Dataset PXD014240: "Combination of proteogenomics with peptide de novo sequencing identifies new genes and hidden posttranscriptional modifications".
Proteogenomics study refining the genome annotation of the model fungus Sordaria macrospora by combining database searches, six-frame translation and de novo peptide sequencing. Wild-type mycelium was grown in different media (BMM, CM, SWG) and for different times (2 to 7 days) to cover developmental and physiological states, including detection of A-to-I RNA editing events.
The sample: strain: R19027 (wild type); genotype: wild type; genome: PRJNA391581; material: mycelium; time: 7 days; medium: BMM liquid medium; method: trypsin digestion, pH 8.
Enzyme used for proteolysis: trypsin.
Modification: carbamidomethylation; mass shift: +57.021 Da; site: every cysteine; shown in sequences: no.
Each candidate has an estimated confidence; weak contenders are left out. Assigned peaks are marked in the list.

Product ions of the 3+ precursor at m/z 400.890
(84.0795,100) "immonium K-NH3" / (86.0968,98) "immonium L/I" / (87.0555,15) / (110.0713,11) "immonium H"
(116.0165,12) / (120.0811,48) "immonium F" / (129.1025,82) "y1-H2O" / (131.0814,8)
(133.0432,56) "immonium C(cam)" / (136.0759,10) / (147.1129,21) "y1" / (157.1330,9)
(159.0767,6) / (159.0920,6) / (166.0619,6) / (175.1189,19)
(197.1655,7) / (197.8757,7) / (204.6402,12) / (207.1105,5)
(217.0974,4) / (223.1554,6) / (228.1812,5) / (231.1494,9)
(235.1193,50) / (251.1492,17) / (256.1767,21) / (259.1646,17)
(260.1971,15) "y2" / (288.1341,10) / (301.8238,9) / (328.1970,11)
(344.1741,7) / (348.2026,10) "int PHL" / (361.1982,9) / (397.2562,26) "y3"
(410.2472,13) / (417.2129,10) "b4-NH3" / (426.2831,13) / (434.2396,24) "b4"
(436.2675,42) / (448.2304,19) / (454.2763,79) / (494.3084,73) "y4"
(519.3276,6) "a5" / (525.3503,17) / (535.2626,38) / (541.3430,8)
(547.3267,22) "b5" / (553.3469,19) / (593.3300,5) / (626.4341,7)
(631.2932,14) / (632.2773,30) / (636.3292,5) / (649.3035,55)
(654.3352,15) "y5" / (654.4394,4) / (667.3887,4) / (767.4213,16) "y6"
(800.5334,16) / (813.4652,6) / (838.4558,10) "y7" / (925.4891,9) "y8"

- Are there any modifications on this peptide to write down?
  None to report.

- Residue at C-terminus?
  K = lysine.

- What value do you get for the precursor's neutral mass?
  First m/z − 1.00728, then × 3: 1199.648 Da.

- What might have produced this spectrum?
  KFSALCPHLK (99%)
Another precursor seems to contribute: RVPTVNSSWR (3+, m/z 401.22): y1 175.12, b2 256.18, y2 361.20, y3 448.23, b4 454.28, y4 535.26, b5 553.35, y5 649.30, b6 667.39